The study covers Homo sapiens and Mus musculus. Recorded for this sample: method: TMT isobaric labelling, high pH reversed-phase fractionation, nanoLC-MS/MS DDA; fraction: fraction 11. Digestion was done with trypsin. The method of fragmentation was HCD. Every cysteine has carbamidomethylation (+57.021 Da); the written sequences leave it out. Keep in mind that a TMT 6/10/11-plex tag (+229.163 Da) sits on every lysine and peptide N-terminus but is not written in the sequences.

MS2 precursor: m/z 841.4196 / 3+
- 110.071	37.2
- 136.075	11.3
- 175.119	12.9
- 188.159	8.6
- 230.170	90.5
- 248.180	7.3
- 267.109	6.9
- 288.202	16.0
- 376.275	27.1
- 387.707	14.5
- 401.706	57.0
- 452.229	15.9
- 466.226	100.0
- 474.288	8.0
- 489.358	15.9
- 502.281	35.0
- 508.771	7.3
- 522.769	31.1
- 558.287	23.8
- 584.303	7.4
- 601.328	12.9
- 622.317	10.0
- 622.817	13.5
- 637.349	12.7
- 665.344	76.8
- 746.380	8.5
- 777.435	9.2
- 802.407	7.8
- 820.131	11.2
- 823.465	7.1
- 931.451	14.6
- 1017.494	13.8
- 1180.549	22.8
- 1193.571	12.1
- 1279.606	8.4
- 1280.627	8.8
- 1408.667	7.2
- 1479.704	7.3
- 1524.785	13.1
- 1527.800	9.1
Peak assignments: 466.226 b6++, 230.170 cleaved tag, 665.344 b4, 401.706 b5++, 110.071 immonium H, 502.281 b3, 522.769 b7++, 558.287 b8++, 1180.549 y10, 288.202 y2, 931.451 b6, 1017.494 y9, 622.817 b9++ iso1, 601.328 y5, 175.119 y1, 637.349 a4, 136.075 immonium Y, 622.317 b9++, 474.288 a3, 802.407 b5, 584.303 y5-NH3, 267.109 int HE
Peptide: SNAYHELAQVYSTNNPSELR
Posterior probability: 99%
Precursor error: -1.2 ppm
Share of listed intensity explained: 76%
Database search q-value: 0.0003
Precursor neutral mass: 2521.237 Da
Cleavage: one end was not made by the enzyme
Residues whose order the peaks leave open: S1-A3, S12-N15, P16-E18